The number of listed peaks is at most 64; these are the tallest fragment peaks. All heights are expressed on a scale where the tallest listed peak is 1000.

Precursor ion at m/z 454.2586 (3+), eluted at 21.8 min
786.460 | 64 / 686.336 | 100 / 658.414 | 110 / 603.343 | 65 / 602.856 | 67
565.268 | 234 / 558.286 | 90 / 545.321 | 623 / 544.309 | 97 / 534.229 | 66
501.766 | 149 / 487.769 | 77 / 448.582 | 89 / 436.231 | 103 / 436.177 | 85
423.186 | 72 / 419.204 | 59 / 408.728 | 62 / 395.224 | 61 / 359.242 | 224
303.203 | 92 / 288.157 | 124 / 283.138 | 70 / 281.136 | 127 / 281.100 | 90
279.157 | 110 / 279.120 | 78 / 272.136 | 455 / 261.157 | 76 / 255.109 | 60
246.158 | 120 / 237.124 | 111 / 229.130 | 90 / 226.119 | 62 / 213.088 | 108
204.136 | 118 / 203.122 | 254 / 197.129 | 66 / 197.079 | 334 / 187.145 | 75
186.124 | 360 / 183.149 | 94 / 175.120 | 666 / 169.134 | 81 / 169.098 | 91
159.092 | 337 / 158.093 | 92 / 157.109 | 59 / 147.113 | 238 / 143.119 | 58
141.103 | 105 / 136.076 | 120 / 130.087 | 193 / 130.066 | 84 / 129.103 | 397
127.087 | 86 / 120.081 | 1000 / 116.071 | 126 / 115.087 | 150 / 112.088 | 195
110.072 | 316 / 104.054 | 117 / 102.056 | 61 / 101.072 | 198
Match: RDFRQLWIAR, firm, 99%
Calculated monoisotopic mass: 1359.7524 Da
Error: +1.2 ppm
Explained intensity: 48%
Bonds covered: 8 of 9
Species: Nitrospira moscoviensis
Measured neutral mass: 1359.754 Da
Peak assignments:
m/z 175.120: y1
m/z 246.158: y2
m/z 359.242: y3
m/z 545.321: y4
m/z 658.414: y5
m/z 786.460: y6
m/z 272.136: b2
m/z 419.204: b3
m/z 288.157: b4(2+)
m/z 408.728: b6(2+)
m/z 501.766: b7(2+)
m/z 157.109: y1-18
m/z 158.093: y1-17
m/z 229.130: y2-17
m/z 255.109: b2-17
m/z 558.286: b4-17
m/z 686.336: b5-17
m/z 448.582: p-17(3+)
m/z 101.072: Imm-Q
m/z 112.088: Imm-R-17
m/z 120.081: Imm-F
m/z 159.092: Imm-W

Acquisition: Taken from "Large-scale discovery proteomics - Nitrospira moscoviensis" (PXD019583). The sample is from Nitrospira moscoviensis. Proteins were cut into peptides with trypsin. For these measurements the instrument was Q Exactive.